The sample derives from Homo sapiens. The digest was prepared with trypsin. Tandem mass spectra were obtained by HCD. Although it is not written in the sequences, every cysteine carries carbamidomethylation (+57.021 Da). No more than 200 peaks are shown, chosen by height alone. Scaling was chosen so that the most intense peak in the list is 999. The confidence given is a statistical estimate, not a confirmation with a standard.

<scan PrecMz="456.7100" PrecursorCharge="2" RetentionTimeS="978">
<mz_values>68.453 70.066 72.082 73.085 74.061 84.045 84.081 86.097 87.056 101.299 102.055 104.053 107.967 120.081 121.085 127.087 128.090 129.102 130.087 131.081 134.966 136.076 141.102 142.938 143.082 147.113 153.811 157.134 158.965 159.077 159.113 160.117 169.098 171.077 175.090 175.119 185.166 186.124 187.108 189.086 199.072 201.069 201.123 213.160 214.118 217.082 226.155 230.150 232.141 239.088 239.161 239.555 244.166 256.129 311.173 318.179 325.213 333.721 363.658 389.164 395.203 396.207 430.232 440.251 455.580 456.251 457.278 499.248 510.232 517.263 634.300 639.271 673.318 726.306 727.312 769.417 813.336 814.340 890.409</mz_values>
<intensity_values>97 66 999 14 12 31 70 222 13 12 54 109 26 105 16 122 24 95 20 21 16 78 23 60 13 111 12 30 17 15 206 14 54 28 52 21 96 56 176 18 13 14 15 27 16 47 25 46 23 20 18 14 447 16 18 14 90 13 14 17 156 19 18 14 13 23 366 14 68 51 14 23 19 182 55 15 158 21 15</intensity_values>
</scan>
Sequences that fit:
- VSSQ[+0.9840]DYGR: 90%
Modified residues: deamidation on Q4
Theoretical neutral mass: 911.3985 Da
Cleavages seen: 7 of 7
Source protein: Spectrin alpha chain, erythrocytic 1 (SPTA1, P02549)
Location: 1736-1743
Measured neutral mass: 911.405 Da
Stretches of unproven order: none
Explained peaks: immonium V 72.082 | immonium V M+1 73.085 | immonium Y 136.076 | a(2) 159.113 | a(2) M+1 160.117 | b(2)-H2O 169.098 | y(1) 175.119 | b(2) 187.108 | internal SQ[+0.9840]-CO 189.086 | internal SQ[+0.9840]-H2O 199.072 | internal SQ[+0.9840] 217.082 | y(2) 232.141 | b(3)-H2O 256.129 | y(6)^2 363.658 | y(3) 395.203 | y(3) M+1 396.207 | y(4) 510.232 | y(5) 639.271 | y(6) 726.306 | y(6) M+1 727.312 | y(7) 813.336 | y(7) M+1 814.340